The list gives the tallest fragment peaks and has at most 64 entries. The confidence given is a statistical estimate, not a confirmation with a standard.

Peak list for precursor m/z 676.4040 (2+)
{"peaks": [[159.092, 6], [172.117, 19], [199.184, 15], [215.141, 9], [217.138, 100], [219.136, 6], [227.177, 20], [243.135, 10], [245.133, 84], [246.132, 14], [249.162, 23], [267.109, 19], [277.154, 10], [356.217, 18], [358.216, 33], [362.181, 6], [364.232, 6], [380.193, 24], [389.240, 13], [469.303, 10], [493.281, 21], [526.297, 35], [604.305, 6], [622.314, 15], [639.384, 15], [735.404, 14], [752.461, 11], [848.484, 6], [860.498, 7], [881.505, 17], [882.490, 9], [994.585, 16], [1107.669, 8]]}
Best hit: MLLLEILHEIK [99%]
PTMs: none
Calculated monoisotopic mass: 1350.7945 Da
Bonds covered: 7 of 10
Protein: ERO1-like protein alpha (ERO1A, Q96HE7)
Neutral mass: 1350.793 Da
Peak identities: 217.14 -> a(2) | 227.18 -> internal-LL | 243.14 -> internal-LE | 245.13 -> b(2) | 267.11 -> internal-HE | 356.22 -> internal-LLE | 358.22 -> b(3) | 362.18 -> internal-LHE-H2O | 364.23 -> internal-ILH | 380.19 -> internal-LHE | 389.24 -> y(3) | 469.30 -> internal-LLLE | 526.30 -> y(4) | 639.38 -> y(5) | 752.46 -> y(6) | 881.51 -> y(7) | 994.59 -> y(8) | 1107.67 -> y(9)

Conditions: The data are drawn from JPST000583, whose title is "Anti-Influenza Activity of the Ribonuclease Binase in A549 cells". The specimen is from Homo sapiens. Recorded for this sample: strain: A549 cell line; material: cells. Cleavage enzyme: trypsin. Source instrument: maXis.